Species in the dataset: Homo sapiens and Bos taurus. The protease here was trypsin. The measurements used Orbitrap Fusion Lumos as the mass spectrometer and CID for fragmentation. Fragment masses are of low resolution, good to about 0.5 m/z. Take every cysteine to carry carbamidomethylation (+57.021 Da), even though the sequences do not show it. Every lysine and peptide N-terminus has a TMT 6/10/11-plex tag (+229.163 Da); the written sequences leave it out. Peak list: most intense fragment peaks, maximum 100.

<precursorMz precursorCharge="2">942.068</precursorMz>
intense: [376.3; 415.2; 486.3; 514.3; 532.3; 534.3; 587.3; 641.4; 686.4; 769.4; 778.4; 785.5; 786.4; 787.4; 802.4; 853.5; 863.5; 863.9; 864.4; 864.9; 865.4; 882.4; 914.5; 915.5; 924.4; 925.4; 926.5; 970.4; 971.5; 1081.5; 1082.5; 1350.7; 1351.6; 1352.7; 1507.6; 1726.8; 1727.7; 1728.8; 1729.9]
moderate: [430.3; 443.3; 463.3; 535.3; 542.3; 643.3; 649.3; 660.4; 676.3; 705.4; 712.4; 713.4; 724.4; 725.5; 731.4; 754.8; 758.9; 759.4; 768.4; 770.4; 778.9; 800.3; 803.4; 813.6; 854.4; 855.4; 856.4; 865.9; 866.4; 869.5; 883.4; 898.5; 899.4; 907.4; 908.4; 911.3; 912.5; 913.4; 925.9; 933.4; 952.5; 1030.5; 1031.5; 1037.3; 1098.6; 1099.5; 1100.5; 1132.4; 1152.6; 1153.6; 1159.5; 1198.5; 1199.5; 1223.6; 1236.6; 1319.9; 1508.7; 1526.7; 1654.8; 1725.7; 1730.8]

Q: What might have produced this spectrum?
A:
#1 HKEVEAAQGVK (99%)

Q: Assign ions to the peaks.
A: y3-H2O at 514.3, y1 at 376.3, y6 at 802.4, b5 at 1081.5, b3 at 853.5, b10 at 1507.6, y3 at 532.3, b6 at 1152.6, b2 at 724.4, y5 at 731.4, y8 at 1030.5, b6 iso1 at 1153.6, y9 at 1159.5, y7-H2O at 913.4, b10 iso1 at 1508.7, y6 iso1 at 803.4, y10++ at 758.9, b3 iso1 at 854.4, y4 at 660.4, b4 at 952.5, y4-NH3 at 643.3, b7 at 1223.6

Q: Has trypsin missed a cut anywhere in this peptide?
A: Missed cleavages: 1; C-terminal to K2.